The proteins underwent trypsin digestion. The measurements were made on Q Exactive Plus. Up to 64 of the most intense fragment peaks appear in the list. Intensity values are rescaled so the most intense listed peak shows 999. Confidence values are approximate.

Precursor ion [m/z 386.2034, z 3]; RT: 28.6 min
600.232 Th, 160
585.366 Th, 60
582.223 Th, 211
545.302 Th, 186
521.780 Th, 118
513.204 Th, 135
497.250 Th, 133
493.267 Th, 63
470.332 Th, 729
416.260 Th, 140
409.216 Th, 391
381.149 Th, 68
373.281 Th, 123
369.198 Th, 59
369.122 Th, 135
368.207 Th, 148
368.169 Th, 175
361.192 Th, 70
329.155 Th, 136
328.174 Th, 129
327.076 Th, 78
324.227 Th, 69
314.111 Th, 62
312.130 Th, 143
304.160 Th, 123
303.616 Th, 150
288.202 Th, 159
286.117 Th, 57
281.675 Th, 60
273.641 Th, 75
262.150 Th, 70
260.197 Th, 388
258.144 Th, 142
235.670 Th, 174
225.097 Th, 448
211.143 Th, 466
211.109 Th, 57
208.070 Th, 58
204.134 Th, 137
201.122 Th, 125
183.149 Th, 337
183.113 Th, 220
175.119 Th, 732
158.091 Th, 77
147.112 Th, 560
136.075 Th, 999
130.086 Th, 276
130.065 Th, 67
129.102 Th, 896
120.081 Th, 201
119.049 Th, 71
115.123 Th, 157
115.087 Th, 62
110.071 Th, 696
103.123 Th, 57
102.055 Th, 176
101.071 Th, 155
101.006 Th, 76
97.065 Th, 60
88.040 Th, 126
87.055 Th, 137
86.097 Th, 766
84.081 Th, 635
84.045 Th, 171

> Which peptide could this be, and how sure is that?
SHSSNSSPIIK - almost certain

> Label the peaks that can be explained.
y_1 (147.112), y_2 (260.197), y_3 (373.281), y_4 (470.332), y_4 2+ (235.670), b_2 (225.097), b_3 (312.130), b_5 (513.204), b_6 (600.232), y_1-H2O (129.102), y_1-NH3 (130.086), b_4-H2O (381.149), b_6-H2O (582.223), internal PII (324.227), immonium K-NH3 (84.081), immonium L/I (86.097), immonium N (87.055), immonium H (110.071)

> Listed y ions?
y1, y2, y3 and y4.

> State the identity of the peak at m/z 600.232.
The peak at m/z 600.232 comes from b_6, that is, the first 6 residues (SHSSNS), charge 1+.